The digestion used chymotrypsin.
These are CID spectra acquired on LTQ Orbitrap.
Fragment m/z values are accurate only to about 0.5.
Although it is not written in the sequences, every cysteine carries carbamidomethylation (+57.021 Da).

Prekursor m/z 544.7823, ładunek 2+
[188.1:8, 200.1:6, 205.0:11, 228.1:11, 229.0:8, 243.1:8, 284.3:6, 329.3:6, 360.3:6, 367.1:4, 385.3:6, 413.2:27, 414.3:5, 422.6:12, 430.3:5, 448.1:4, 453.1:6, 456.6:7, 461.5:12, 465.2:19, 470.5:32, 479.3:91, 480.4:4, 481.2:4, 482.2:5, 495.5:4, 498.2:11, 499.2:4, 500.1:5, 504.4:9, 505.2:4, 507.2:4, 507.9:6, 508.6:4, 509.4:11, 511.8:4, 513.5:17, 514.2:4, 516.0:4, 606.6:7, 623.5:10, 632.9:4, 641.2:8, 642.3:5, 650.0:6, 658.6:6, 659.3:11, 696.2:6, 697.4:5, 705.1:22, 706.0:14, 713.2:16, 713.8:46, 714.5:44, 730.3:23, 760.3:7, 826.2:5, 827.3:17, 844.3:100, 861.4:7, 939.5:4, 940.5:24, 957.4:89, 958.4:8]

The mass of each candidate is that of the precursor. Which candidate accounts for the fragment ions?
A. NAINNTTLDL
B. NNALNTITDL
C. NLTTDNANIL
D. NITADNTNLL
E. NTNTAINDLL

NLTTDNANIL, candidate C. Per candidate, the matched b and y ions number 4 for A, 4 for B, 9 for C, 7 for D and 4 for E.

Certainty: near certain, 99%
Ion assignments: 659.3 is y6, 760.3 is y7, 861.4 is y8, 228.1 is b2, 329.3 is b3, 730.3 is b7, 844.3 is b8, 957.4 is b9, 827.3 is b8-NH3, 939.5 is b9-H2O, 940.5 is b9-NH3, 200.1 is a2, 413.2 is y4-NH3 or b4-NH3, 958.4 is b9 M+1